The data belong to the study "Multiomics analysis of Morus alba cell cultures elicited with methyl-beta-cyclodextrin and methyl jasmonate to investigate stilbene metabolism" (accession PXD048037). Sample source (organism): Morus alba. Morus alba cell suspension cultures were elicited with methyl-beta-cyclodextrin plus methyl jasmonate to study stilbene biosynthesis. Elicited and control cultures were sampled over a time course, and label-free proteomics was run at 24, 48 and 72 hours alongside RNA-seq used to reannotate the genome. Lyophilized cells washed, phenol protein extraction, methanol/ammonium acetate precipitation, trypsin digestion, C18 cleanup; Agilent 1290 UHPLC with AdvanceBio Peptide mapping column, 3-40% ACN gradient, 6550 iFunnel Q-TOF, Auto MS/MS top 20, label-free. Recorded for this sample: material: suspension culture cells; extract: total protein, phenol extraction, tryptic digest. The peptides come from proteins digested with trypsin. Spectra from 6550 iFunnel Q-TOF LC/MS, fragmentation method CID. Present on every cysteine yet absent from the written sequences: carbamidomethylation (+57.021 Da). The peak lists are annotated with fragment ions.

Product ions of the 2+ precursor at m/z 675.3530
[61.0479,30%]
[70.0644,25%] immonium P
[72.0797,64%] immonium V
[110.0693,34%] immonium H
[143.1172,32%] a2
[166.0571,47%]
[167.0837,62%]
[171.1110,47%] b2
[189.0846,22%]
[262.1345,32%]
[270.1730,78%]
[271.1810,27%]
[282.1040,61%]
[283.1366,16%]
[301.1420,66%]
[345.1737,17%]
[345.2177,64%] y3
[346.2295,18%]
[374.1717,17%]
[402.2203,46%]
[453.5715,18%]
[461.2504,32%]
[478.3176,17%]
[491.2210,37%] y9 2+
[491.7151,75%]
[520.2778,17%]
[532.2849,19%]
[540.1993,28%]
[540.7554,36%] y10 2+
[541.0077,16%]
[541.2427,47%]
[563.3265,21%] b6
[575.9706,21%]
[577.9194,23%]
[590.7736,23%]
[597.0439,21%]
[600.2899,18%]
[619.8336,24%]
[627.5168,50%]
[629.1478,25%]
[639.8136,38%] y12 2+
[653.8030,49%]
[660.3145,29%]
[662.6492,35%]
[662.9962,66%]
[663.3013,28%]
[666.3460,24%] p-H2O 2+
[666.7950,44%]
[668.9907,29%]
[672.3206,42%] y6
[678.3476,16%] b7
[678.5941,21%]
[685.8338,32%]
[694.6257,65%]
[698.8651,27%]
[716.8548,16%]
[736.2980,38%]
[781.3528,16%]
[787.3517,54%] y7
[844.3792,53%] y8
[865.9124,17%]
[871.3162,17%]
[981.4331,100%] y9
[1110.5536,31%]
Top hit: AVVVHGDPDDLGR
Probability correct: 0.90
Modified residues: none
Mass error: +13.3 ppm
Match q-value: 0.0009
From protein: superoxide dismutase (L484_010230, W9RSS6)
Residues whose order the peaks leave open: P8-D10, L11-R13